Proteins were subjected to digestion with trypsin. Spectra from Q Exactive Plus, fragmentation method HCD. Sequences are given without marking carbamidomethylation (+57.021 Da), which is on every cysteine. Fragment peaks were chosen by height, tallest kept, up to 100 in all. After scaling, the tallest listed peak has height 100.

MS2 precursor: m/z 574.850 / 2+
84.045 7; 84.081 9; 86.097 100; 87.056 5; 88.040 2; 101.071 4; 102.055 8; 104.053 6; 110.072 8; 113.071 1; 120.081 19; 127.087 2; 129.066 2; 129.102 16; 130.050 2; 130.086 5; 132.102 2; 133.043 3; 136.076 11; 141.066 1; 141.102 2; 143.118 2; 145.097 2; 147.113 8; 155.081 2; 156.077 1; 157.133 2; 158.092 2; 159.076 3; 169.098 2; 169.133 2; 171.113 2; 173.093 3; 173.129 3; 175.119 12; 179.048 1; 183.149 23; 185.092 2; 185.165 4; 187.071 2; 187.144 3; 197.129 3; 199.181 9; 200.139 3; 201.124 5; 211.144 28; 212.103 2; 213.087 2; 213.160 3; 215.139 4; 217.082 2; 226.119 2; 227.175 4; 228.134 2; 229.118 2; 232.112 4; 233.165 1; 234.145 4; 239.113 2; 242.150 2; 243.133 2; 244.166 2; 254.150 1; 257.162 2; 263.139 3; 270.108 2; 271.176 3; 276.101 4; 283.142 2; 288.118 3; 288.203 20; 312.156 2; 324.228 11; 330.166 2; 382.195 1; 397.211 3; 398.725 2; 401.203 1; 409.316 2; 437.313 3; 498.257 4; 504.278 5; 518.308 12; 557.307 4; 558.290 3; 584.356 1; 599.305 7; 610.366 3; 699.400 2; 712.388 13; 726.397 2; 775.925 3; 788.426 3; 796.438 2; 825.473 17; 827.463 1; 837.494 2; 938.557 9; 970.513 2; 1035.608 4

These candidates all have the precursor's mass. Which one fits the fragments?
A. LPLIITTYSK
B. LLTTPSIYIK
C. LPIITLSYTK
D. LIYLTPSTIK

Answer: A
Counting the matched b and y ions gives 13 for A, 4 for B, 10 for C and 4 for D.

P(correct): 99%
Ion assignments: imm. L/I = 86.10, b2+ = 211.14, a2+ = 183.15, y7+ = 825.47, y1-H2O+ = 129.10, y6+ = 712.39, y9++ = 518.31, imm. Y = 136.08, b3+ = 324.23, int. LI-CO = 199.18, imm. K-NH3 = 84.08, y8+ = 938.56, y1+ = 147.11, y5+ = 599.31, y1-NH3+ = 130.09, int. LI = 227.18, y4+ = 498.26, y2+ = 234.15, y9+ = 1035.61, int. IT = 215.14, int. IT-H2O = 197.13, b4+ = 437.31, y3+ = 397.21, int. IT-CO = 187.14, a4+ = 409.32